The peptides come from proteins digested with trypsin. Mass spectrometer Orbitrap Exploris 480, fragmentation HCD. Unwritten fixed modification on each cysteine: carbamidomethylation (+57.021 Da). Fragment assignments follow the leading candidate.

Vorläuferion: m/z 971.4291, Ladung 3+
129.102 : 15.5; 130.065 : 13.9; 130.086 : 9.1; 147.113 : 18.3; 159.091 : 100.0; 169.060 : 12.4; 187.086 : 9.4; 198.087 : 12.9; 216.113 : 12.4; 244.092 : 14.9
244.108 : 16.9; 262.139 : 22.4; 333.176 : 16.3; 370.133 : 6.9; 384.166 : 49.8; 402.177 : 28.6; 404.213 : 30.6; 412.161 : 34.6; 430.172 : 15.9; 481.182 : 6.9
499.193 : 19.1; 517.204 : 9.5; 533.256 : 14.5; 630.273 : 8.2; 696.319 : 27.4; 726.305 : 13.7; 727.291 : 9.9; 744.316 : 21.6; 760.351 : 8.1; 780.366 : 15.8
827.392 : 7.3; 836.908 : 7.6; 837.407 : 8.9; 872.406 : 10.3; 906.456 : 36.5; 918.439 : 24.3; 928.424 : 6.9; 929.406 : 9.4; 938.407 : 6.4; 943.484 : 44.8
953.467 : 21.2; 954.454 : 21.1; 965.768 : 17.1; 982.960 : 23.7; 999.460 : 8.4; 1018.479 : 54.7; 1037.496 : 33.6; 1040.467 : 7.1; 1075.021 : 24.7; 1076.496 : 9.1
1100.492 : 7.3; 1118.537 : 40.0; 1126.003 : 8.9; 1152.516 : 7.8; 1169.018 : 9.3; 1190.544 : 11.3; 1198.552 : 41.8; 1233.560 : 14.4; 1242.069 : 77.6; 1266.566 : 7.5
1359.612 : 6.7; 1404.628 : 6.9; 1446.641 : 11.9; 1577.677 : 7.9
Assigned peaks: 147.11 = y1 | 262.14 = y2 | 333.18 = y3 | 404.21 = y4 | 533.26 = y5 | 696.32 = y6 | 906.46 = y8 | 1037.50 = y9 | 1152.52 = y10 | 1266.57 = y11 | 780.37 = y13(2+) | 836.91 = y14(2+) | 918.44 = y15(2+) | 982.96 = y16(2+) | 1018.48 = y17(2+) | 1075.02 = y18(2+) | 1118.54 = y19(2+) | 1198.55 = y20(2+) | 1242.07 = y21(2+) | 928.42 = y24(3+) | 244.09 = b3 | 430.17 = b4 | 517.20 = b5 | 938.41 = b16(2+) | 129.10 = y1-H2O | 130.09 = y1-NH3 | 1233.56 = y21-NH3(2+) | 169.06 = b2-H2O | 412.16 = b4-H2O | 499.19 = b5-H2O | 929.41 = b16-H2O(2+) | 402.18 = a4 | 965.77 = parent-NH3(3+) | 216.11 = int. GW-CO | 244.11 = int. GW | 159.09 = immonium W | 837.41 = y14(2+) iso1
Suggested sequence: EGGWSCSLAEYIRHNDMPIYEAADK
Confidence: highly likely
PTMs: only the fixed ones
Molecular formula: C126H186N34O42S2
Calculated monoisotopic mass: 2911.2905 Da
Error: -8.6 ppm
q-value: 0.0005
Observed mass: 2911.265 Da
Cleavage: one end was not made by the enzyme
Order not shown by the fragments: R13-H14, P18-I19